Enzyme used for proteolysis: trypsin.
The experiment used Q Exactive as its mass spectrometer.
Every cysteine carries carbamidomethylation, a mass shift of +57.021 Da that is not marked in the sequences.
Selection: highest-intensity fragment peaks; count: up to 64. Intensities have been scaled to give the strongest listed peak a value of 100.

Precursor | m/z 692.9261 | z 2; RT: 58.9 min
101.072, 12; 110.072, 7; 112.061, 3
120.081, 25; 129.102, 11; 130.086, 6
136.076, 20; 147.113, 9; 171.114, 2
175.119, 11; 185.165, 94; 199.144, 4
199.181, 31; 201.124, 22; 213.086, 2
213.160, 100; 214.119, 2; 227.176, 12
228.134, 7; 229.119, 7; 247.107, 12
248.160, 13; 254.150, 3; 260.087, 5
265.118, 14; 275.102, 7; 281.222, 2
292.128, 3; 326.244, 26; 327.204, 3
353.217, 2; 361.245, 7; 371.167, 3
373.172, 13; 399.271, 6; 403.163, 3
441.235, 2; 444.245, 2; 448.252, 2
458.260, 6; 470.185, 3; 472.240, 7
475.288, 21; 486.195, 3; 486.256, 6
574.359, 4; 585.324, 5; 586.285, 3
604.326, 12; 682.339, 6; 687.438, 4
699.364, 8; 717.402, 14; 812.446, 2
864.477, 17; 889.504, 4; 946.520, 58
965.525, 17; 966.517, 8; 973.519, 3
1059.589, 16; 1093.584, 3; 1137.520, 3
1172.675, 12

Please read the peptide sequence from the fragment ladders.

With m/z 692.9261 and charge 2+, the precursor has a neutral mass of 1383.838 Da.

y ladder from the C-terminus, baseline water + proton = 19.018:
y1 147.113: +128.095 = K
y2 248.160: +101.047 = T
y3 361.245: +113.085 = L/I
y4 475.288: +114.043 = N
y5 574.359: +99.071 = V
y6 687.438: +113.079 = L/I
y8 889.504: +202.066 = maybe A + M, or D + S; order not shown
y9 946.520: +57.016 = G
The gap from the last y ion to the whole peptide (MH+) is 438.32, which corresponds to a gap, not read here

Starting from a proton (1.007), the b series reads from the N-terminus:
b2 213.160: +212.153 = maybe L/I + V; order not shown
b3 326.244: +113.084 = L/I

Given the precursor mass, the b ion at 326.244 and the y ion at 946.520 break bonds that are 113.09 apart: L/I

From these steps alone: [212.153]LLG[202.066]LVNLTK. I and L are not distinguished.

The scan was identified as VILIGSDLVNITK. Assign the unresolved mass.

VI accounts for the 212.153 gap (calc. 212.152).
SD accounts for the 202.066 gap (calc. 202.059).
The whole peptide comes to 1383.834 Da, against 1383.838 measured.

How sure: 0.99
Peak identities: 129.102 [y1-H2O], 130.086 [y1-NH3], 147.113 [y1], 171.114 [internal IG], 185.165 [a2], 199.181 [internal IL-CO], 201.124 [internal DL-CO], 213.160 [b2], 214.119 [internal VN], 227.176 [internal IL], 228.134 [internal NI], 229.119 [internal DL], 248.160 [y2], 260.087 [internal GSD], 326.244 [b3], 327.204 [internal LVN], 361.245 [y3], 373.172 [internal IGSD], 458.260 [y4-NH3], 475.288 [y4], 574.359 [y5], 687.438 [y6], 889.504 [y8], 946.520 [y9]